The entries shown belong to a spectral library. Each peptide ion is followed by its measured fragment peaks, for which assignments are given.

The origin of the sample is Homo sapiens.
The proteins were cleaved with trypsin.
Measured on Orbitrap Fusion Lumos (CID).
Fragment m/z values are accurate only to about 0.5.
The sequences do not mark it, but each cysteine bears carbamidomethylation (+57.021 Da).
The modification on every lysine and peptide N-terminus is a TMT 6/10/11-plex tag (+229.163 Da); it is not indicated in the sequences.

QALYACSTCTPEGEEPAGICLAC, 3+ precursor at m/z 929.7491
345.19[100] y3-H2O / 523.21[380] y4 / 524.16[101] y4+i / 542.29[207] b3 / 553.90[159]
588.54[136] / 634.05[90] / 648.04[348] / 693.44[181] y6 or b10(2+) / 705.41[188] b4
776.48[194] b5 / 861.40[635] y8 / 862.42[356] y8+i / 894.53[307] / 899.72[185] b14(2+)
936.41[105] b6 / 955.51[108] / 964.33[261] b15(2+) / 990.44[203] y9 / 991.40[180]
1023.50[92] b7 / 1048.28[174] b17(2+) / 1077.00[163] / 1124.54[280] b8 / 1133.42[999] b19(2+)
1134.10[172] / 1176.46[139] y11 / 1177.51[85] y11+i / 1213.51[95] b20(2+) / 1224.56[132]
1270.06[149] b21(2+) / 1284.61[153] b9 / 1285.57[145] b9+i / 1305.45[504] y12 / 1306.22[120]
1385.60[397] b10 / 1386.58[391] b10+i / 1402.56[232] y13 / 1403.55[277] / 1927.70[124]
Confidence: 99%

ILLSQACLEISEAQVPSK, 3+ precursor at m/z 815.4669
376.26[28] y1 / 530.27[22] / 559.53[21] / 560.30[531] y3 / 561.27[167] y3+i
569.40[15] b3 / 629.62[52] / 658.02[22] / 659.41[60] y4 / 660.41[21] y4+i
686.08[73] b10(2+) / 714.40[29] / 720.65[22] / 730.02[14] / 764.06[26]
777.46[14] / 779.70[16] / 784.66[30] / 785.41[27] / 787.46[38] y5
788.45[20] y5+i / 794.22[22] / 799.03[35] / 804.80[73] / 806.89[15]
829.42[43] b13(2+) / 830.02[96] / 858.46[17] y6 / 893.82[52] / 929.54[16]
942.90[184] b15(2+) / 943.54[999] / 958.89[34] / 1128.65[16] b8 / 1144.59[34]
1145.76[31] / 1257.60[16] b9 / 1258.61[23] / 1370.68[23] b10 / 1371.64[27]
Confidence: 99%

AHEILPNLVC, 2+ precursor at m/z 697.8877
212.12[11] / 278.11[46] y2 / 325.17[59] / 391.18[13] y3 / 396.26[21]
424.28[87] / 438.30[15] b2 / 502.83[167] b7(2+) / 536.67[10] / 537.38[16]
545.34[143] / 550.60[11] / 559.33[999] b8(2+) / 567.32[21] b3 / 585.27[15]
586.38[17] / 594.86[132] / 599.75[12] / 600.37[22] / 602.29[349] y5
603.29[12] y5+i / 608.87[668] b9(2+) / 643.60[11] / 675.22[11] / 676.78[13]
680.41[147] b4 / 689.15[42] precursor-H2O(2+) / 715.41[74] y6 / 792.80[24] / 793.49[662] b5
1004.54[38] b7 / 1117.64[134] b8 / 1216.73[82] b9
Confidence: 99%